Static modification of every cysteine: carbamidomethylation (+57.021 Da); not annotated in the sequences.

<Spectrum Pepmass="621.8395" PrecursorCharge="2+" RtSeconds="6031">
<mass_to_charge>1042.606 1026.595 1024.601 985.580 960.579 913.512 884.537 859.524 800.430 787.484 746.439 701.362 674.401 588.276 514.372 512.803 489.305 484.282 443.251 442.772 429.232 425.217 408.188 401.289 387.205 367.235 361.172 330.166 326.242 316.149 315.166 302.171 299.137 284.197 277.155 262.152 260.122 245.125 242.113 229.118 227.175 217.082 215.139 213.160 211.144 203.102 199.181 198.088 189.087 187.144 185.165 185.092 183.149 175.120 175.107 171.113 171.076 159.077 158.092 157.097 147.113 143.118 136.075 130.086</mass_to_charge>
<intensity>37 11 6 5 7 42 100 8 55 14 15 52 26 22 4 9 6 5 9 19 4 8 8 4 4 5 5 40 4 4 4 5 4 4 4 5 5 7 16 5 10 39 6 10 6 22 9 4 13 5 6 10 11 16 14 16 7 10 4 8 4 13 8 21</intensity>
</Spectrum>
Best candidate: TDILVLYYSR
Confidence: very high, 99%
Close rivals: -
Elemental formula: C58H91N13O17 | Bond coverage: 8 of 9 | Protein match: Flavoprotein WrbA (wrbA, Q1LPB0) | Protein positions: 14-23 | Organism: Cupriavidus metallidurans | Cleavage: one end was not made by the enzyme
Annotated peaks: y1 175.120, y2 262.152, y3 425.217, y4 588.276, y5 701.362, y6 800.430, y7 913.512, y8 1026.595, b2 217.082, b3 330.166, b4 443.251, y1-17 158.092, y2-17 245.125, y3-17 408.188, a2 189.087, a3 302.171, internal ILV 326.242, internal LVLY 489.305, immonium Y 136.075

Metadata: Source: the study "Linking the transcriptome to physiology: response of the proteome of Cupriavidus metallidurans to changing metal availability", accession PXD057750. Taxon: Cupriavidus metallidurans CH34. Proteins were digested with trypsin. Spectra were recorded on Orbitrap Exploris 480 using HCD fragmentation.